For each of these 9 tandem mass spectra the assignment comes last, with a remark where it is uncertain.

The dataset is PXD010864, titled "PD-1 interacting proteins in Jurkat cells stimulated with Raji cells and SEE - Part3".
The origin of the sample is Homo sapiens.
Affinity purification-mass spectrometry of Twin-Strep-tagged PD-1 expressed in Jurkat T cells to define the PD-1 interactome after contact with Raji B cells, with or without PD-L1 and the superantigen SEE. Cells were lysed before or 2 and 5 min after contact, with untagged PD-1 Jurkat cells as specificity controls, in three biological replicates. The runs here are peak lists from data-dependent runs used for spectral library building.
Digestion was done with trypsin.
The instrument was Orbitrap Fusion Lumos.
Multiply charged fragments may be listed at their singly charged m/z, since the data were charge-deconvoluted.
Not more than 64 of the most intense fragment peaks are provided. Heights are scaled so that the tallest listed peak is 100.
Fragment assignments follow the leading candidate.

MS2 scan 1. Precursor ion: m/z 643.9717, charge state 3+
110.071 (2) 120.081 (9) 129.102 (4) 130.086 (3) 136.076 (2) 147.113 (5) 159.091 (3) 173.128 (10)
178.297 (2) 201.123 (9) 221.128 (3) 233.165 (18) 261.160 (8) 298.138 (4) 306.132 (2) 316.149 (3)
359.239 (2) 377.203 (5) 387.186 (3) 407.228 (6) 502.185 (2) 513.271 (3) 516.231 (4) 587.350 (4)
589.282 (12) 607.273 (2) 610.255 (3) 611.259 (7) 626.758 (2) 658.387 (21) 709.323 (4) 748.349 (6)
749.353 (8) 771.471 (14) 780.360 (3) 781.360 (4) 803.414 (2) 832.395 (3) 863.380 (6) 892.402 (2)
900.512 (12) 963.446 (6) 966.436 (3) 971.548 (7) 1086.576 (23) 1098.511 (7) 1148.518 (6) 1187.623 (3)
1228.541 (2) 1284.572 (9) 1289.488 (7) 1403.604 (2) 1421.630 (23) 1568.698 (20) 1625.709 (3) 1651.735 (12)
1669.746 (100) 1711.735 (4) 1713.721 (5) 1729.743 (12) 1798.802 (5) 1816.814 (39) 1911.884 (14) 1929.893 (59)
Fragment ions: no ion series assigned
Peptide candidates: none found

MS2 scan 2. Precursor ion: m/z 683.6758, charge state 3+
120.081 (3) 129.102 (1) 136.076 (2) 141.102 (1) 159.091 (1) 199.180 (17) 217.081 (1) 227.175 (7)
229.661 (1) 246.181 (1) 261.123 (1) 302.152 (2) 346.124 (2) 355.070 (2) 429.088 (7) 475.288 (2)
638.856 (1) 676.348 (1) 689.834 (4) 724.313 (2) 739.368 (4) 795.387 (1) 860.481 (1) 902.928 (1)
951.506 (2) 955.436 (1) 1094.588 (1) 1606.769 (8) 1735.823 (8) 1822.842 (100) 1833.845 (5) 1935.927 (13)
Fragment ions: 246.181 y2 +VK, 475.288 y4 +TQ, 860.481 y8, 1094.588 y10 +FS, 689.834 y12++ +FD(+21.98), 739.368 y13++ +V, 1606.769 y14 +E, 1735.823 y15 +E, 1822.842 y16 +S, 1935.927 y17 +L, 227.175 b2 +LL, 955.436 b8, 129.102 y1-H2O, 902.928 y16-H2O++, 199.180 a2, 217.081 int SE, 346.124 int SEE, 120.081 immonium F
Peptide candidates:
1) LLSEEVFDFSSGQITQVK with a sodium ion in place of a proton (+21.982 Da); the site is not settled	90%

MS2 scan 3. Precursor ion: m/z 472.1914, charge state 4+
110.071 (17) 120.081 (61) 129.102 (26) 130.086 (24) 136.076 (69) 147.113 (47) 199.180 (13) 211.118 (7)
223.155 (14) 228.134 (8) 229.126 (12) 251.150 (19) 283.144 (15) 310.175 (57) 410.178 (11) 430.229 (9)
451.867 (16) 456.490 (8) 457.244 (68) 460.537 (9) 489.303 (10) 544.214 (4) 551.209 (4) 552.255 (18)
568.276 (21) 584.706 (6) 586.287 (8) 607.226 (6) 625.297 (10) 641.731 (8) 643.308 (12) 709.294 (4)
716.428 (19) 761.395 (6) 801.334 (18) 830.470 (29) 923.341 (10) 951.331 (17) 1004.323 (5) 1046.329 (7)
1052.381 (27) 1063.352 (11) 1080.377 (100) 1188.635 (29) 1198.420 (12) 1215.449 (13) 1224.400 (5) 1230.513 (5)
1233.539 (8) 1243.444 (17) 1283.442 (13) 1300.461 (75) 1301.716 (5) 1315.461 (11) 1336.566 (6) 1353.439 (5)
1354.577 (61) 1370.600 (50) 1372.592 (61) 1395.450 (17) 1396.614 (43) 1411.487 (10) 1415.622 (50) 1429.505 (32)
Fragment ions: 147.113 y1 +K, 310.175 y2 +Y, 457.244 y3 +F, 229.126 y3++, 586.287 y4 +E, 643.308 y5 +G, 951.331 b8, 1080.377 b9 +E, 1243.444 b10 +Y, 1300.461 b11 +G, 1429.505 b12 +E, 129.102 y1-H2O, 130.086 y1-NH3, 568.276 y4-H2O, 625.297 y5-H2O, 607.226 y9-NH3++, 1063.352 b9-NH3, 1283.442 b11-NH3, 1411.487 b12-H2O, 923.341 a8, 1052.381 a9, 1215.449 a10, 120.081 immonium F, 136.076 immonium Y
Peptide candidates:
1) NPDDITQEEYGEFYK, carrying a calcium ion in place of two protons (+37.947 Da) at an undetermined site	90%

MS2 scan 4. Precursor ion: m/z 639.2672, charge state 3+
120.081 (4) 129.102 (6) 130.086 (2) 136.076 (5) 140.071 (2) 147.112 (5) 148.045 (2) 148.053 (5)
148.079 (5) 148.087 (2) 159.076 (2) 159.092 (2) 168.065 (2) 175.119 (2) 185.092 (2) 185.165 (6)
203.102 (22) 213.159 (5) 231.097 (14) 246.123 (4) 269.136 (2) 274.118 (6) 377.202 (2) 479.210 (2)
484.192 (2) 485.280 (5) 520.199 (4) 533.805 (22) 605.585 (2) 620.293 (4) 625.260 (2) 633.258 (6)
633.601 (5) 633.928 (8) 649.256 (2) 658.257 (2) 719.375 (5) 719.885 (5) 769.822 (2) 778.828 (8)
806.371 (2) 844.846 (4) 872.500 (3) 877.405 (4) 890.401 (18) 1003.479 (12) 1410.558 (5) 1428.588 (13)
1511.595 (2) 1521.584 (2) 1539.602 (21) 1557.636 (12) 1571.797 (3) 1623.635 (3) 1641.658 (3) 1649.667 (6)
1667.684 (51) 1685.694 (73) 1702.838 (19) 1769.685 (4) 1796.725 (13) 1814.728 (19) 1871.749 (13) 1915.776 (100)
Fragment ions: 147.112 y1 +K, 377.202 y3 +TE, 620.293 y5 +NE, 806.371 y6 +W, 877.405 y7 +A, 658.257 y11++, 1428.588 y12 +I, 778.828 y13++ +Q, 1685.694 y14 +E, 1814.728 y15 +E, 605.585 y15+++, 231.097 b2 +TE, 1410.558 b12, 1539.602 b13 +E, 1769.685 b15 +TE, 129.102 y1-H2O, 130.086 y1-NH3, 649.256 y11-H2O++, 769.822 y13-H2O++, 1667.684 y14-H2O, 1796.725 y15-H2O, 1521.584 b13-H2O, 203.102 a2, 1511.595 a13, 633.258 prec-H2O+++, 1915.776 prec, 159.092 immonium W
Peptide candidates:
1) TEEQIAAEEAWNETEK, carrying a calcium ion in place of two protons (+37.947 Da) at an undetermined site	90%

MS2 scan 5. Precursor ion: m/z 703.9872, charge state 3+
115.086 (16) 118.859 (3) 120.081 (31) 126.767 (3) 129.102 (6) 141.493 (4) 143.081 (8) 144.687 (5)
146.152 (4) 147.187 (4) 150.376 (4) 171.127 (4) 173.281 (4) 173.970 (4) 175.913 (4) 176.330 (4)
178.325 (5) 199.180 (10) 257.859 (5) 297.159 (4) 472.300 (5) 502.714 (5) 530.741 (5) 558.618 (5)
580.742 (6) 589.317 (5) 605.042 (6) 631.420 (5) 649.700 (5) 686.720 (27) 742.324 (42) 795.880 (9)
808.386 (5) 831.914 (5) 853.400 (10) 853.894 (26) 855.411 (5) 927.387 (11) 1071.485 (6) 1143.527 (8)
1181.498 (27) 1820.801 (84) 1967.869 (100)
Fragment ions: 742.324 y6, 855.411 y7 +L, 1071.485 y9 +DT, 795.880 y14++, 853.400 y15++ +D, 1820.801 y16 +D, 1967.869 y17 +F, 143.081 b2 +AA, 129.102 y1-H2O, 115.086 a2, 120.081 immonium F
Peptide candidates:
1) AAFDDAIAELDTLSEESYK with a sodium ion in place of a proton (+21.982 Da) (unlocalised)	40%

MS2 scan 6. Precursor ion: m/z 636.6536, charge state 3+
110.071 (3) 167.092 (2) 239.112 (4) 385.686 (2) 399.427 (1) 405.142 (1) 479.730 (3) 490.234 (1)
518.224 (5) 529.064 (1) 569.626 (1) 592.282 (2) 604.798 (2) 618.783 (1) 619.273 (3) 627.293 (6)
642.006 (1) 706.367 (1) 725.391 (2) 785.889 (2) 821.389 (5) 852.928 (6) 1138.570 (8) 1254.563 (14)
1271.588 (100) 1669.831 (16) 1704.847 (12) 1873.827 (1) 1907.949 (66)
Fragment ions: 1138.570 y10, 785.889 y13++ +TH(+57.02)H, 1669.831 y14 +V, 239.112 b2 +TH, 385.686 b6++, 110.071 immonium H
Peptide candidates:
1) THVTH(+57.02)HPISDHEATLR	20%
2) THVTHH(+57.02)PISDHEATLR	20%
The doubt is over which residue is modified.

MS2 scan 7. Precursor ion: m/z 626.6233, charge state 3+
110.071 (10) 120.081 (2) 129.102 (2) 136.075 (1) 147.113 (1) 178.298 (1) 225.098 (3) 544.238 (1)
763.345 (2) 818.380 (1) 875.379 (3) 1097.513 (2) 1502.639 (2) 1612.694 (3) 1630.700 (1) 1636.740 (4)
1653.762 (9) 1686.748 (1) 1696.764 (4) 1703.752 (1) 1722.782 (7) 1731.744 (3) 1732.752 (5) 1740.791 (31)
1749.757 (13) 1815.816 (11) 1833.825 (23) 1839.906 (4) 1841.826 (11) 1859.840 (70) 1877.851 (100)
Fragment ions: 147.113 y1 +K, 1653.762 y14, 1740.791 y15 +S, 225.098 b2 +HS, 1502.639 b13, 1630.700 b14 +Q, 1731.744 b15 +T, 129.102 y1-H2O, 1636.740 y14-NH3, 818.380 y14-H2O++, 1722.782 y15-H2O, 1612.694 b14-H2O, 1703.752 a15, 1877.851 prec, 110.071 immonium H, 1732.752 b15 iso1
Peptide candidates:
1) HSQAVEELAEQLEQTK plus a calcium ion in place of two protons (+37.947 Da), site not determined	40%

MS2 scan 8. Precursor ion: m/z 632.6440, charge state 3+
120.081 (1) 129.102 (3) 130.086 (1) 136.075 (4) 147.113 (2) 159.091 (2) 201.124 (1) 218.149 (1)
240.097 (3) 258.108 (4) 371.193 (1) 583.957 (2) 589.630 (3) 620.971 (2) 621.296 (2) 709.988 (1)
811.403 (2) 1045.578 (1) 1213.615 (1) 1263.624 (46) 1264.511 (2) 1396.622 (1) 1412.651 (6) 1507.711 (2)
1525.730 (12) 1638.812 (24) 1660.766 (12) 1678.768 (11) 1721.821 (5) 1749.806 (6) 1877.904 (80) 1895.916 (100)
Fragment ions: 147.113 y1 +K, 218.149 y2 +A, 1412.651 y13, 1525.730 y14 +L, 1638.812 y15 +L, 589.630 y16+++ +Q, 258.108 b2 +EQ, 371.193 b3 +L, 1507.711 b13, 1678.768 b15 +GN, 1749.806 b16 +A, 129.102 y1-H2O, 130.086 y1-NH3, 201.124 y2-NH3, 811.403 y15-NH3++, 240.097 b2-H2O, 1660.766 b15-H2O, 1721.821 a16, 1895.916 prec, 120.081 immonium F
Peptide candidates:
1) EQLLQSNPVLEAFGNAK and a calcium ion in place of two protons (+37.947 Da), position not fixed by the fragments	40%

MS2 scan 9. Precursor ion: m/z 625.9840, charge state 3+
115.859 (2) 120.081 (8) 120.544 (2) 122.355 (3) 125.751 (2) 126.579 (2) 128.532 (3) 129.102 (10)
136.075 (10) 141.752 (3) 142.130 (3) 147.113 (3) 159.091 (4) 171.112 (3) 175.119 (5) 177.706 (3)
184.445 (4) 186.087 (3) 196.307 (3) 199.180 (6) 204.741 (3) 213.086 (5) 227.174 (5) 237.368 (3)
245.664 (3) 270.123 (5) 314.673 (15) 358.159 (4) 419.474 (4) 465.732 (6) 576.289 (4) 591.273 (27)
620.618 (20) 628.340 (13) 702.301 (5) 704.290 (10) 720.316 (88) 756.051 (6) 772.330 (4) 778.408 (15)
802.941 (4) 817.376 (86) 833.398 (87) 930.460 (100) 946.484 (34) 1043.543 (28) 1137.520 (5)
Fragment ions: 147.113 y1 +K, 591.273 y5, 720.316 y6 +E, 833.398 y7 +L, 946.484 y8 +L, 704.290 b5, 817.376 b6 +I, 930.460 b7 +L, 465.732 b7++, 1043.543 b8 +L, 129.102 y1-H2O, 702.301 y6-H2O, 199.180 int IL-CO, 227.174 int IL, 358.159 int LED
Peptide candidates:
1) KM(+57.02)EEEILLLEDQNSK	35%
2) KME(+57.02)EEILLLEDQNSK	10%
3) KMEE(+57.02)EILLLEDQNSK	10%
4) KMEEE(+57.02)ILLLEDQNSK	10%
The doubt is over which residue is modified.